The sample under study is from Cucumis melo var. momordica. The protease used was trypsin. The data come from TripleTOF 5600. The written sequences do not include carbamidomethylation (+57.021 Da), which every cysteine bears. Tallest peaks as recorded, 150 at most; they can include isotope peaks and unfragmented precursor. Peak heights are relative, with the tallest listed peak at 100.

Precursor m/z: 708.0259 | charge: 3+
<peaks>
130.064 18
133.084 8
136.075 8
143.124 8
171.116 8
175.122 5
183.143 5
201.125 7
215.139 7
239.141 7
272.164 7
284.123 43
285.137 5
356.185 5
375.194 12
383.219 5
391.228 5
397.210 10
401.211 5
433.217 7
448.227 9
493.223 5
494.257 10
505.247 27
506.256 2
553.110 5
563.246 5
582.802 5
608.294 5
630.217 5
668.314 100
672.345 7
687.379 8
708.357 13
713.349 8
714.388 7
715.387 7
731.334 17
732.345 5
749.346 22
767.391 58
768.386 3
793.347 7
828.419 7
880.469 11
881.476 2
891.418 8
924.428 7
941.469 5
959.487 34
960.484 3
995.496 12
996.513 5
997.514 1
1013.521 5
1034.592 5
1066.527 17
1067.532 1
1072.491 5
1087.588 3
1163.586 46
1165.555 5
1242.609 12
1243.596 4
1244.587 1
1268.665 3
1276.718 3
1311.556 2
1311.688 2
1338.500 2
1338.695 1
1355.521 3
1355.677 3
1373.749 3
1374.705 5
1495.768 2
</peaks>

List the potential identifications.
  AVTFGDGTPLPADIVYGCLR (prob. 0.99)

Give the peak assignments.
m/z 668.314: y5
m/z 767.391: y6
m/z 1163.586: y10
m/z 284.123: internal PAD
m/z 959.487: b10
m/z 505.247: y4
m/z 749.346: b8
m/z 1066.527: y9
m/z 731.334: b8-18
m/z 995.496: y8
m/z 1242.609: b13
m/z 880.469: y7
m/z 397.210: internal LPAD
m/z 494.257: internal PLPAD
m/z 448.227: y3
m/z 136.075: immonium Y
m/z 171.116: b2
m/z 687.379: y12^2+
m/z 201.125: internal VT
m/z 272.164: b3
m/z 175.122: y1
m/z 941.469: b10-18
m/z 401.211: b4-18
m/z 960.484: b10 isotope
m/z 1355.677: b14
m/z 1373.749: y12
m/z 881.476: y7 isotope
m/z 1067.532: y9 isotope

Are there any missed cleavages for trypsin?
Missed cleavages: none.

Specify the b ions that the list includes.
b2, b3, b8, b10, b13 and b14.

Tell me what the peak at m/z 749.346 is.
It is b8 at m/z 749.346: the first 8 residues (AVTFGDGT), charge 1+.